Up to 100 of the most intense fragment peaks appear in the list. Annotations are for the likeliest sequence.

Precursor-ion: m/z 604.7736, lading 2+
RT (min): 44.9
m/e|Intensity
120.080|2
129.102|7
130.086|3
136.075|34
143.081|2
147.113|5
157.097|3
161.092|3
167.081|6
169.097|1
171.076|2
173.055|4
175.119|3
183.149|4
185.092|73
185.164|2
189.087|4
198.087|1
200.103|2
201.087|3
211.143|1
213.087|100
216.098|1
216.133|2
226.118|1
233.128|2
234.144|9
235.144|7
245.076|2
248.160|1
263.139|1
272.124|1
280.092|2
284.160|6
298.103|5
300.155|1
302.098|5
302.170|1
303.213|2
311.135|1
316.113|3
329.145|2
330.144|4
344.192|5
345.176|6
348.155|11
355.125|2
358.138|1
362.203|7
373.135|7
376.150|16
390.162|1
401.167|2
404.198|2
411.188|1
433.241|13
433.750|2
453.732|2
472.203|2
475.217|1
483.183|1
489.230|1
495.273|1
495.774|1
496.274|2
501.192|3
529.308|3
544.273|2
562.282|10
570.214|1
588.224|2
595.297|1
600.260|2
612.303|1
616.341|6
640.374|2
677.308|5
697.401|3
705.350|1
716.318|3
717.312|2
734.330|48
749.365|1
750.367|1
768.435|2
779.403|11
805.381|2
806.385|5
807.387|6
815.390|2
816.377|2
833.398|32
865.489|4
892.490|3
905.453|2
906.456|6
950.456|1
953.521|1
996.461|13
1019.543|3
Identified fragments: y1-H2O at 129.102, y1-NH3 at 130.086, imm(Y) at 136.075, y1 at 147.113, internal VG at 157.097, internal GD at 173.055, a2 at 185.092, internal QS-H2O at 198.087, internal AQ at 200.103, internal EA at 201.087, b2 at 213.087, internal QS at 216.098, y2-H2O at 216.133, y2 at 234.144, internal YV-CO at 235.144, internal DE at 245.076, internal YV at 263.139, internal VGD at 272.124, internal DEA-H2O at 298.103, internal GDE at 302.098, internal EAQ-H2O at 311.135, internal DEA at 316.113, internal EAQ at 329.145, y3-H2O at 344.192, y3-NH3 at 345.176, a3 at 348.155, b3-H2O at 358.138, y3 at 362.203, internal GDEA at 373.135, b3 at 376.150, internal VGDE at 401.167, y4 at 433.241, b4 at 475.217, y5-H2O at 544.273, y5 at 562.282, y6 at 677.308, y7-H2O at 716.318, y7 at 734.330, y8-H2O at 815.390, y8-NH3 at 816.377, y8 at 833.398, y9 at 996.461
Proposed sequence: [Delta:H(2)C(2)]-DAYVGDEAQSK [85%]; something unlisted [15%]
Modified residues: an acetaldehyde adduct on the N-terminus | Calculated monoisotopic mass: 1207.5357 Da | Mass error: -2.5 ppm | Share of listed intensity explained: 76% | Cleavages seen: 9 of 10 | Neutral mass: 1207.533 Da | Order taken from the database: D1-A2

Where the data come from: The sample was taken from Marchantia polymorpha. Cleavage enzyme: trypsin. Precursors were fragmented using HCD; instrument: Orbitrap Exploris 480.